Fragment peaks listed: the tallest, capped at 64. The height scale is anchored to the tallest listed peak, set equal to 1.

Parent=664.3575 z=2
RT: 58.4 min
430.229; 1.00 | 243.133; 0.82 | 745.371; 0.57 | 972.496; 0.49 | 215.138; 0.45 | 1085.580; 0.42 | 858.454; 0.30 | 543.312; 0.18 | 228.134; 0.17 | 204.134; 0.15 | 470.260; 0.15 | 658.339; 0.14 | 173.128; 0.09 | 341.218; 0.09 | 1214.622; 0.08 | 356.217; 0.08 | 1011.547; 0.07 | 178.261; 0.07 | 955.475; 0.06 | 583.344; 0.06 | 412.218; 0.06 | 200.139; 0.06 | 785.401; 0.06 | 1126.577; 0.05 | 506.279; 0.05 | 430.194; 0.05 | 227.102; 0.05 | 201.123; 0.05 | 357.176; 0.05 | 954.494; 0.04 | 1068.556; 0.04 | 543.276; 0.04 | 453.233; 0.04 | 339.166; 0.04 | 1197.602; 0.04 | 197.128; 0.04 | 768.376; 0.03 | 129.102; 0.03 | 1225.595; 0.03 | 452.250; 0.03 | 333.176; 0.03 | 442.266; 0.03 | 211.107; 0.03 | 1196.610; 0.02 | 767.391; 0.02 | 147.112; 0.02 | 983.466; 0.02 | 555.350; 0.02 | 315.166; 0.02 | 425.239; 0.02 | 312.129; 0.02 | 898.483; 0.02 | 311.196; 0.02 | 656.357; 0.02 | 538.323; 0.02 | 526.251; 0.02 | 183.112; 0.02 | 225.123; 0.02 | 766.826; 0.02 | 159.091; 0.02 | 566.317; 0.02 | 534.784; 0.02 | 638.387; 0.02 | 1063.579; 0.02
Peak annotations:
147.112 → y1
204.134 → y2
333.176 → y3
430.229 → y4
543.312 → y5
658.339 → y6
745.371 → y7
858.454 → y8
972.496 → y9
1085.580 → y10
1214.622 → y11
243.133 → b2
356.217 → b3
470.260 → b4
583.344 → b5
785.401 → b7
898.483 → b8
129.102 → y1-18
315.166 → y3-18
412.218 → y4-18
954.494 → y9-18
955.475 → y9-17
1068.556 → y10-17
534.784 → y10-17^2+
1196.610 → y11-18
1197.602 → y11-17
225.123 → b2-18
452.250 → b4-18
453.233 → b4-17
566.317 → b5-17
767.391 → b7-18
768.376 → b7-17
215.138 → a2
442.266 → a4
555.350 → a5
173.128 → internal LS-28
183.112 → internal LS-18
200.139 → internal IN-28
201.123 → internal LS
227.102 → internal PE
228.134 → internal IN
339.166 → internal EIN-18
341.218 → internal INL
357.176 → internal EIN
430.194 → internal NLSD
Assignment: IEINLSDIPEGK - confident, 99%
PTMs: none
Molecular formula: C58H98N14O21
Monoisotopic mass: 1326.7031 Da
Precursor mass error: -2.0 ppm
Matched intensity: 91%
Cleavages seen: 11 of 11
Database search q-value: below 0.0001
Precursor neutral mass: 1326.700 Da
Residues the ladder does not order: none

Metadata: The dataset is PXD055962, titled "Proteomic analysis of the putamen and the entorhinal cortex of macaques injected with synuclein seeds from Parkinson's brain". Sample conditions: organism: Papio (baboon). Proteolysis: trypsin. Fragmentation was carried out by HCD, with Orbitrap Fusion Lumos as the instrument.